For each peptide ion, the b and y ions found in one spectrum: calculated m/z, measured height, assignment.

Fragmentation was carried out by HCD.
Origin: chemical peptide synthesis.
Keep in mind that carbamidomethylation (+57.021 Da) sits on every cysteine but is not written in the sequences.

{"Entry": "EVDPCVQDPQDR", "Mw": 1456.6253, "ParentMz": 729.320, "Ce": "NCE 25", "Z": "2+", "masses": [175.119,229.118,290.146,344.145,509.225,515.257,557.751,601.229,615.264,630.284,700.297,758.343,828.356,857.411,943.383,1017.442,1114.495,1229.521], "heights": [20,30,10,30,30,260,999,20,250,140,50,250,20,100,20,50,240,90], "annotation": ["y1","b2","y2","b3","y8++","y4","y9++","b5","y10++","y5","b6","y6","b7","y7","b8","y8","y9","y10"]}

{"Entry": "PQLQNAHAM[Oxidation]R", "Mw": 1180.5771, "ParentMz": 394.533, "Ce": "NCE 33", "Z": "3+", "masses": [175.119,226.119,265.629,301.147,322.154,339.203,358.169,393.191,395.204,422.198,430.722,467.261,478.740,530.250,581.304,601.287,652.341,715.330,843.389], "heights": [594,999,261,101,159,203,101,622,159,174,43,478,159,478,188,275,405,434,188], "annotation": ["y1","b2","y4++","y5++","y2","b3","y6++","y3","b7++","y7++","b8++","b4","y8++","y4","b5","y5","b6","y6","y7"]}

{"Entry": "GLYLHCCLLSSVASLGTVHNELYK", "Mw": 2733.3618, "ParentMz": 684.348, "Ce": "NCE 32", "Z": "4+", "masses": [147.113,171.113,310.176,334.176,402.206,423.260,447.260,451.740,452.694,502.264,509.236,530.775,565.778,584.319,587.317,609.294,630.833,666.346,715.886,744.350,759.402,763.377,802.918,803.405,855.426,859.460,902.473,904.380,1003.521,1017.464,1060.542,1130.549,1173.626,1217.581,1260.658,1304.613,1331.695], "heights": [250,190,290,100,50,90,20,40,130,70,180,310,50,130,250,40,490,999,210,80,240,80,539,899,70,110,190,480,210,769,789,150,190,20,240,20,180], "annotation": ["y1","b2","y2","b3","y6++","y3","b4","y7++","b7++","y8++","b8++","y9++","b9++","b5","y10++","b10++","y11++","y5","y13++","b6","y14++","y20+++","y15++","y6","y22+++","y16++","y7","b7","y8","b8","y9","b9","y10","b10","y11","b11","y12"]}

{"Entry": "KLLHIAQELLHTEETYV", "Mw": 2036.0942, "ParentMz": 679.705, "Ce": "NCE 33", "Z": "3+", "masses": [118.086,242.186,281.150,303.210,355.270,402.758,467.279,492.329,523.821,605.413,648.893,676.450,699.417,763.938,828.459,878.983,933.552,960.515,1046.636,1159.720], "heights": [999,129,398,43,86,21,64,161,43,140,193,43,183,193,537,472,64,97,86,118], "annotation": ["y1","b2","y2","b5++","b3","b7++","b8++","b4","b9++","b5","b11++","b6","b12++","b13++","b14++","b15++","b8","b16++","b9","b10"]}

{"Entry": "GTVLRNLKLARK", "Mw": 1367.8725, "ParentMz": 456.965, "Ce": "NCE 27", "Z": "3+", "masses": [159.076,244.171,303.214,374.251,487.335,498.322,499.833,556.375,605.909,615.430,641.373,754.457,882.552], "heights": [235,118,59,235,999,118,118,823,999,235,176,294,59], "annotation": ["b2","y4++","y2","y3","y4","b9++","y8++","y9++","y10++","y5","b6","b7","b8"]}

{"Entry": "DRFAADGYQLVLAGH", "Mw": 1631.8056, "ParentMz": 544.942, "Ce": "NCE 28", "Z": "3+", "masses": [156.077,213.098,248.648,272.135,281.143,284.135,305.190,338.656,367.167,369.219,397.219,419.204,448.698,490.241,496.288,512.728,561.278,569.270,609.372,676.305,733.326,737.430,896.390,1024.448,1137.532,1236.601], "heights": [310,320,50,20,10,450,30,20,110,40,799,20,230,100,819,220,130,160,709,230,999,180,509,480,150,20], "annotation": ["y1","y2","y5++","b2","b5++","y3","y6++","b6++","b7++","y7++","y4","b3","b8++","b4","y5","b9++","b5","b10++","y6","b6","b7","y7","b8","b9","b10","b11"]}

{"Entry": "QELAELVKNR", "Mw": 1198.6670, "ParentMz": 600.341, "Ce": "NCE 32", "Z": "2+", "masses": [175.119,258.108,289.162,371.193,379.730,415.248,417.257,471.790,516.325,629.409,758.452,829.489,942.573,1071.616], "heights": [542,457,171,228,86,228,514,143,514,685,657,970,999,143], "annotation": ["y1","b2","y2","b3","y6++","y7++","y3","y8++","y4","y5","y6","y7","y8","y9"]}

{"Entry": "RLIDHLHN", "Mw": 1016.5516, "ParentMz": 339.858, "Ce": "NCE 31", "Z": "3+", "masses": [133.061,270.120,270.192,318.185,383.204,383.277,498.303,635.362,748.446], "heights": [400,260,539,200,120,210,999,330,250], "annotation": ["y1","y2","b2","b5++","y3","b3","b4","b5","b6"]}

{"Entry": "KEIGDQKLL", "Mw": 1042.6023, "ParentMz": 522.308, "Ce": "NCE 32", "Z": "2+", "masses": [132.102,245.186,258.145,371.229,373.281,400.219,456.761,501.340,543.277,671.336,673.388,786.472,799.431,912.515,915.515], "heights": [428,428,171,400,171,86,999,114,457,457,228,314,770,114,285], "annotation": ["y1","y2","b2","b3","y3","b7++","b8++","y4","b5","b6","y6","y7","b7","b8","y8"]}

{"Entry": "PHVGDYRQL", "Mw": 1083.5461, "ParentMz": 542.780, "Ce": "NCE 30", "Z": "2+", "masses": [132.102,235.119,334.187,391.209,413.204,416.262,477.233,494.254,506.236,579.325,694.352,751.373,825.400,850.442,987.501], "heights": [30,999,110,20,10,20,20,749,80,500,50,649,10,969,90], "annotation": ["y1","b2","b3","b4","b7++","y3","b8++","y8++","b5","y4","y5","y6","b7","y7","y8"]}

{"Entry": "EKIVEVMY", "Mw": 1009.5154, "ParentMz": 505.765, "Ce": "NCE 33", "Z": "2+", "masses": [182.081,258.145,313.122,371.229,470.297,599.340,698.408,829.449], "heights": [999,130,350,140,130,170,290,90], "annotation": ["y1","b2","y2","b3","b4","b5","b6","b7"]}

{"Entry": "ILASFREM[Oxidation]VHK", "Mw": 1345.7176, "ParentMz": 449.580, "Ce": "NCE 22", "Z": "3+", "masses": [227.175,525.263,560.782,617.324], "heights": [140,60,999,320], "annotation": ["b2","y8++","y9++","y10++"]}

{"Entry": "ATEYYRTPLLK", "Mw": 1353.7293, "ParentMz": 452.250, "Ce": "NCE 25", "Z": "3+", "masses": [147.113,173.092,260.197,445.777,470.334,527.308,591.830,642.353,890.546], "heights": [90,130,40,60,30,270,999,639,10], "annotation": ["y1","b2","y2","y7++","y4","y8++","y9++","y10++","y7"]}

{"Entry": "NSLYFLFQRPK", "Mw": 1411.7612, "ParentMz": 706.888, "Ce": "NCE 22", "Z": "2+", "masses": [147.113,202.082,244.166,315.166,400.267,478.230,528.325,549.808,585.309,606.350,625.298,649.866,675.394,738.382,788.478,885.451,935.546,1013.509,1098.609,1169.610,1211.693], "heights": [30,230,559,929,360,470,210,310,150,549,170,260,849,150,679,70,999,80,889,400,100], "annotation": ["y1","b2","y2","b3","y3","b4","y4","y8++","b9++","y9++","b5","y10++","y5","b6","y6","b7","y7","b8","y8","b9","y9"]}